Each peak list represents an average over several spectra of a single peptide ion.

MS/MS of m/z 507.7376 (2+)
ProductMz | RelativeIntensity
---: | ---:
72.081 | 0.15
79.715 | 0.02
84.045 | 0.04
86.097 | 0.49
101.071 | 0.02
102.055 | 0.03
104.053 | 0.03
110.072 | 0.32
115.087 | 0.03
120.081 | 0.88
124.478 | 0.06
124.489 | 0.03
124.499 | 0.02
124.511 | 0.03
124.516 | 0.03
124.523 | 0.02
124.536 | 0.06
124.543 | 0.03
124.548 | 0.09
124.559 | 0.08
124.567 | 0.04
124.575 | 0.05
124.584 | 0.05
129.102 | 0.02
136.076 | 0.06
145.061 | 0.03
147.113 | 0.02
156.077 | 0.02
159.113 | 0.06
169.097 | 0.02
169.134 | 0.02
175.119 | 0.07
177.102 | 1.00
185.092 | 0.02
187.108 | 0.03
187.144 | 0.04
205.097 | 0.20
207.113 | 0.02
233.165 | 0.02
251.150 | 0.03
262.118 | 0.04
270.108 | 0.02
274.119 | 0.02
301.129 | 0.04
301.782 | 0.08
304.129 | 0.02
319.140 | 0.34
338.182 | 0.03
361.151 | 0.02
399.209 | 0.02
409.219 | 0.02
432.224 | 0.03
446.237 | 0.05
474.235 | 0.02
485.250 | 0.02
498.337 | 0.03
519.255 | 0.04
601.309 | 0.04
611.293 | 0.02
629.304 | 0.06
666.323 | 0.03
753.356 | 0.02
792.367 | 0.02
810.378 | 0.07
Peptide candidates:
  GFGSFSLHY (confident, 99%)
Molecular formula: C49H63N11O13; Theoretical neutral mass: 1013.4607 Da; Explained intensity: 69%; Species: Escherichia coli; Residues the ladder does not order: G1-F2, H8-Y9
Peak identities:
m/z 86.10: imm(L/I)
m/z 110.07: imm(H)
m/z 120.08: imm(F)
m/z 136.08: imm(Y)
m/z 145.06: int(GS)
m/z 177.10: a(2)
m/z 205.10: b(2)
m/z 251.15: int(LH)
m/z 262.12: b(3)
m/z 301.13: y(2)-H2O
m/z 319.14: y(2)
m/z 338.18: int(SLH)
m/z 432.22: y(3)
m/z 485.25: int(FSLH)
m/z 519.26: y(4)
m/z 666.32: y(5)
m/z 753.36: y(6)
m/z 792.37: y(7)-H2O
m/z 810.38: y(7)

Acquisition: Origin (species): Escherichia coli. Fragmentation by HCD.